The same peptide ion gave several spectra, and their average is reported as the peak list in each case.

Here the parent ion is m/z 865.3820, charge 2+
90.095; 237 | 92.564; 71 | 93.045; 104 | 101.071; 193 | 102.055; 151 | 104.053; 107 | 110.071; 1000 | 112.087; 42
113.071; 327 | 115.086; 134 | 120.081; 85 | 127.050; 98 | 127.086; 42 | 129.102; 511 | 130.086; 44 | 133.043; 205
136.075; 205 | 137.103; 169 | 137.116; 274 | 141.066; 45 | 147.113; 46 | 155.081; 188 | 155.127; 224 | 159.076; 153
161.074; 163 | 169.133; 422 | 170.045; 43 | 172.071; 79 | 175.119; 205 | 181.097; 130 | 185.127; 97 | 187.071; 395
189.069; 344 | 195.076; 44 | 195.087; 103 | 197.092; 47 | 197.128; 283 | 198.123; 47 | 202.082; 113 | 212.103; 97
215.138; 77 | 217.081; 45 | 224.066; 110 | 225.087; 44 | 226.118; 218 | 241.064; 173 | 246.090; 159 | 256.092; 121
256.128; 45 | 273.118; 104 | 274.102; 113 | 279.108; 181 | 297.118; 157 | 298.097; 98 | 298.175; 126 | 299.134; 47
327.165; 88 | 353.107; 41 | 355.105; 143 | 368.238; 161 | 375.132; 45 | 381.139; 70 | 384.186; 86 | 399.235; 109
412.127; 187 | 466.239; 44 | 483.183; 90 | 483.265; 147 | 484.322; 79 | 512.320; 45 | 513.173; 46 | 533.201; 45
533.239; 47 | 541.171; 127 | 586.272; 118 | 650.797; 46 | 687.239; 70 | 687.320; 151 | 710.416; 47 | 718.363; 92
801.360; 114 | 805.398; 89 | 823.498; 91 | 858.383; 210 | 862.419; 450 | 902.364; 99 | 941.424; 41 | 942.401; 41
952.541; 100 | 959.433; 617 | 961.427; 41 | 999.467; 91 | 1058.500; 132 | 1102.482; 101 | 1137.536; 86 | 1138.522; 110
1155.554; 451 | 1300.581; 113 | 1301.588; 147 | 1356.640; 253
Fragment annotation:
110.071 imm H
862.419 y8
226.118 b2
175.119 y1
101.071 imm Q
1301.588 y12 M+1
1300.581 y12
104.053 imm M
1102.482 y10
718.363 y6
999.467 y9
805.398 y7
327.165 b3
198.123 a2
650.797 y12++
112.087 imm R-NH3
Best candidate: PQTCPTCHGSGQVQMR
Assignment confidence: 0.99
Modified residues: none
Elemental formula: C68H112N24O23S3
Calculated mass: 1728.7494 Da
Cleavages seen: 9 of 15
Source protein: Chaperone protein DnaJ (dnaJ, P08622)
Position in protein: 158-173
Taxon: Escherichia coli
Order not shown by the fragments: P1-Q2, P5-T6, G11-M15

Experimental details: Source species: Escherichia coli. Acquired with HCD fragmentation.